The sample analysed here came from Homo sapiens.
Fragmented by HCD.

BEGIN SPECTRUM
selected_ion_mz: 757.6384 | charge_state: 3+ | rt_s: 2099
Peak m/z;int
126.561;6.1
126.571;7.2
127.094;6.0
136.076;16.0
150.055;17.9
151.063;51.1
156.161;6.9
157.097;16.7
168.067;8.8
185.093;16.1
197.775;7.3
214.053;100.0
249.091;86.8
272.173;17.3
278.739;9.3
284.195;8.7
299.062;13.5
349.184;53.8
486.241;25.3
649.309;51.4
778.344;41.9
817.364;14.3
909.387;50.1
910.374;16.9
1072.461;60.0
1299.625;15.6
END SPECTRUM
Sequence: TM[Oxidation]SSMSGADDTVYMEYHSSR (prob. 85%)
PTMs: oxidation on M2; Bonds covered: 7 of 19; Protein match: General transcription and DNA repair factor IIH helicase/translocase subunit XPB (ERCC3, P19447); Species: Homo sapiens; Neutral mass: 2269.893 Da
Peak assignments: 136.076: Imm-Y, 185.093: b2-CH4SO, 249.091: b2, 349.184: y3, 486.241: y4, 649.309: y5, 778.344: y6, 909.387: y7, 1072.461: y8